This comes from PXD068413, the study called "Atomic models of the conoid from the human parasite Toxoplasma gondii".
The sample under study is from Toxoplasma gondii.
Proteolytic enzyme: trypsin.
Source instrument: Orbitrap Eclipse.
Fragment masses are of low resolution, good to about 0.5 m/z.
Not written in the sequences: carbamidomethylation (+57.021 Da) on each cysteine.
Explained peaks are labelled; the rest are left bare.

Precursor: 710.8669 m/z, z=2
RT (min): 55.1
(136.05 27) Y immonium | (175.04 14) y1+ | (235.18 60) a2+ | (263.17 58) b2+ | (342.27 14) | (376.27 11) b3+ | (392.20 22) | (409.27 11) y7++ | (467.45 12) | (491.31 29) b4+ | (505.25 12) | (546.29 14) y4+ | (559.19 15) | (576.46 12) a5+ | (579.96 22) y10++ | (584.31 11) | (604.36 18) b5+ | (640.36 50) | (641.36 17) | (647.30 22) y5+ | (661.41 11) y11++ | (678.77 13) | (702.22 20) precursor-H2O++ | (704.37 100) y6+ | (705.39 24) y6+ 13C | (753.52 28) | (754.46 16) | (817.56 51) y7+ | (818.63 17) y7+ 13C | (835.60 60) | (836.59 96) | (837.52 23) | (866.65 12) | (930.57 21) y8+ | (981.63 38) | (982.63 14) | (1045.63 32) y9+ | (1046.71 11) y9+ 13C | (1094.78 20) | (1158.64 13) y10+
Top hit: VYLDLLGTSHM[Oxidation]R
Confidence in the match: high, 99%
Mods: oxidation on M11 | Chemical formula: C62H101N17O19S | Monoisotopic mass: 1419.7180 Da | Error: +0.9 ppm | Share of listed intensity explained: 56% | Precursor neutral mass: 1419.719 Da